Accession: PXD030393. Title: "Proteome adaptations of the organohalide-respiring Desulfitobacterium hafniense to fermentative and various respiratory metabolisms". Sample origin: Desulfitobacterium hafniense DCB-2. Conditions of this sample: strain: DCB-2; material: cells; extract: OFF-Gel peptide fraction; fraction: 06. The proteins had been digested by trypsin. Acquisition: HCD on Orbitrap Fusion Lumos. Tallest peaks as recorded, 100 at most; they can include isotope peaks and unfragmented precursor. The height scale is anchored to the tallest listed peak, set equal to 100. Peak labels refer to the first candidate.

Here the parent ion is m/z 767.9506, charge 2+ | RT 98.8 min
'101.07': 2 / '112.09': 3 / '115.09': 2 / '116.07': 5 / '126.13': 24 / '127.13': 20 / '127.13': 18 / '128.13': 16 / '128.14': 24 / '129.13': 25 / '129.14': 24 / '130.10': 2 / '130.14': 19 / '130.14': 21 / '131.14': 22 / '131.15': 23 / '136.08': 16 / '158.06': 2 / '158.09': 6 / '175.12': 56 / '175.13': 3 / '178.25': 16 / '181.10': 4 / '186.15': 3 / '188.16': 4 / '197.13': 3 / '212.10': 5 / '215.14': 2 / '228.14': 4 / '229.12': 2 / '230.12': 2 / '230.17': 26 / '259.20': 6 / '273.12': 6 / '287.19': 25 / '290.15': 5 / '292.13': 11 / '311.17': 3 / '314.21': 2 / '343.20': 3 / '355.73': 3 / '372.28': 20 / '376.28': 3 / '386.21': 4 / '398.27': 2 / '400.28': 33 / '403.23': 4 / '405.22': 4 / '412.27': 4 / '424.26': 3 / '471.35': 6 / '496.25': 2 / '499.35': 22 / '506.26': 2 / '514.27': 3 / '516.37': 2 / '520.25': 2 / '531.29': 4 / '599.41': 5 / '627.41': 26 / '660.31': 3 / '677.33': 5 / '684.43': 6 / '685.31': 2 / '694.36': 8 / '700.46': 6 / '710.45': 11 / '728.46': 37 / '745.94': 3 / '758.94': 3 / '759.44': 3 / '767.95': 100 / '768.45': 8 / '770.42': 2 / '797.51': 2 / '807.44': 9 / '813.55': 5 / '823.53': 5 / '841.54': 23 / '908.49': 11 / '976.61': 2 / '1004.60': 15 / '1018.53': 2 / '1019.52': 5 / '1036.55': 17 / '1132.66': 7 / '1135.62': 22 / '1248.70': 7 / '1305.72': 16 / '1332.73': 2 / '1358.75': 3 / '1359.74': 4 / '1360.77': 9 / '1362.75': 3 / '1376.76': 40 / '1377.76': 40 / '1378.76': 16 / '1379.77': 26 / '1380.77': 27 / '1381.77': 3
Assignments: 175.12 = y1 +R, 290.15 = y2 +D, 403.23 = y3 +L, 531.29 = y4 +Q, 694.36 = y5 +Y, 807.44 = y6 +I, 908.49 = y7 +T, 1036.55 = y8 +Q, 1135.62 = y9 +V, 1248.70 = y10 +I, 287.19 = b1 +(tmt)-G, 400.28 = b2 +I, 499.35 = b3 +V, 627.41 = b4 +Q, 728.46 = b5 +T, 841.54 = b6 +I, 1004.60 = b7 +Y, 1132.66 = b8 +Q, 1360.77 = b10 +LD, 158.09 = y1-NH3, 273.12 = y2-NH3, 386.21 = y3-NH3, 514.27 = y4-NH3, 677.33 = y5-NH3, 1018.53 = y8-H2O, 1019.52 = y8-NH3, 710.45 = b5-H2O, 823.53 = b6-H2O, 259.20 = a1, 372.28 = a2, 471.35 = a3, 599.41 = a4, 700.46 = a5, 813.55 = a6, 976.61 = a7, 758.94 = p-H2O++, 767.95 = p++, 197.13 = int. TI-H2O, 212.10 = int. QT-H2O, 215.14 = int. TI, 228.14 = int. VQ, 229.12 = int. LD, 230.12 = int. QT, 292.13 = int. YQ, 343.20 = int. QTI, 405.22 = int. IYQ, 506.26 = int. QTIY, 520.25 = int. YQLD, 101.07 = imm Q, 112.09 = imm R-NH3, 136.08 = imm Y, 230.17 = cleaved tag, 126.13 = tag reporter, 127.13 = tag reporter, 127.13 = tag reporter, 128.13 = tag reporter, 128.14 = tag reporter, 129.13 = tag reporter, 129.14 = tag reporter, 130.14 = tag reporter, 130.14 = tag reporter, 131.14 = tag reporter, 131.15 = tag reporter, 759.44 = p-H2O++ iso1, 768.45 = p++ iso1
Peptide call: (tmt)-GIVQTIYQLDR
Estimated confidence: 0.99
Modified residues: a TMT 6/10/11-plex tag on the N-terminus | Elemental formula: C66[13C]4H116N17[15N]O20 | Mass error: +9.7 ppm | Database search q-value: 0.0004 | From protein: Carboxyl-terminal protease (Dhaf_4739, B8FYY2) | Organism: Desulfitobacterium hafniense